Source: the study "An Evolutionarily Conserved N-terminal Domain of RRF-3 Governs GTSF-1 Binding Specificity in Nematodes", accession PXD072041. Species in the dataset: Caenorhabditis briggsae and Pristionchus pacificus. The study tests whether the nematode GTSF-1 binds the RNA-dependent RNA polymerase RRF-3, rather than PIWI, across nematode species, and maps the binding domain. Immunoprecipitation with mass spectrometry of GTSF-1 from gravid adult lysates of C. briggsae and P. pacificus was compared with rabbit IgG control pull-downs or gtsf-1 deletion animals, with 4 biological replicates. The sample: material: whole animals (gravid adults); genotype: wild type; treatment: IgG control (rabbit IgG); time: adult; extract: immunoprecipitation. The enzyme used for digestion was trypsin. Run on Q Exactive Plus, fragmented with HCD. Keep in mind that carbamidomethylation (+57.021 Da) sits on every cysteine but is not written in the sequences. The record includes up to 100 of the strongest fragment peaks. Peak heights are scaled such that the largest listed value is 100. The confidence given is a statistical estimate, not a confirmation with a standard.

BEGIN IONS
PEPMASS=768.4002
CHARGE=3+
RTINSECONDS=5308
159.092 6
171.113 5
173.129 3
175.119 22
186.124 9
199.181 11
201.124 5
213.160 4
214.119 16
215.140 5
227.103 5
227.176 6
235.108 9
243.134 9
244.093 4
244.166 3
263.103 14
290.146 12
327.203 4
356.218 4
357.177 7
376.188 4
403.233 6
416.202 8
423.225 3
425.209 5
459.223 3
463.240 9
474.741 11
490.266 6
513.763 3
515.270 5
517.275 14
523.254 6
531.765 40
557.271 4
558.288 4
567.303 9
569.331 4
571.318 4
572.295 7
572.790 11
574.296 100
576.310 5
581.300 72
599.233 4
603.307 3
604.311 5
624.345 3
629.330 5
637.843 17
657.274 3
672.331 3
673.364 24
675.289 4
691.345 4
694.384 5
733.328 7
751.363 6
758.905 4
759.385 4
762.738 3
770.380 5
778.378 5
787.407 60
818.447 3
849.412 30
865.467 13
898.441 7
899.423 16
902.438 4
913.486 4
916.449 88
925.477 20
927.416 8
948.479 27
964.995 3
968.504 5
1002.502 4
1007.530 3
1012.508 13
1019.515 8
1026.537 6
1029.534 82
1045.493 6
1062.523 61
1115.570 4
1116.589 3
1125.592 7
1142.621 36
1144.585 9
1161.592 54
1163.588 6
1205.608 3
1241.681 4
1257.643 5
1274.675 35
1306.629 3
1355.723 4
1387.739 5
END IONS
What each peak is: 171.11 int AV | 175.12 y1 | 186.12 int VN-CO | 199.18 int LI-CO | 213.16 int VL | 214.12 int VN | 215.14 int IE-CO | 227.18 int LI | 235.11 int FD-CO | 243.13 int IE | 244.09 int EN | 263.10 int FD | 290.15 y2 | 327.20 int NVL | 356.22 int LIE | 357.18 int IEN | 403.23 y3 | 416.20 b8-H2O 2+ | 425.21 b8 2+ | 474.74 b9 2+ | 490.27 b4 | 515.27 y9 2+ | 517.28 y4 | 523.25 b10-NH3 2+ | 531.77 b10 2+ | 557.27 y5-NH3 | 572.30 b11-H2O 2+ | 572.79 b11-NH3 2+ | 574.30 y5 | 581.30 b11 2+ | 604.31 b5 | 629.33 b12-NH3 2+ | 637.84 b12 2+ | 673.36 y6 | 691.35 b6 | 694.38 b13 2+ | 758.91 b14 2+ | 762.74 p-NH3 3+ | 770.38 y7-NH3 | 778.38 b7 | 787.41 y7 | 849.41 b8 | 865.47 b16 2+ | 898.44 y8-H2O | 899.42 y8-NH3 | 916.45 y8 | 948.48 b9 | 1007.53 b19 2+ | 1012.51 y9-NH3 | 1029.53 y9 | 1045.49 b10-NH3 | 1062.52 b10 | 1125.59 y10-NH3 | 1142.62 y10 | 1161.59 b11 | 1241.68 y11 | 1257.64 b12-NH3 | 1274.68 b12 | 1355.72 y12
Rank 1: KFDVNSSAVNVLIENVGNLDR
Confidence: 0.90
Alternatives: none close
PTMs: none
Formula: C99H163N29O34
Calculated mass: 2302.1917 Da
Matched intensity: 84%
Bond coverage: 17 of 20
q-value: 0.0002
Organism: Pristionchus pacificus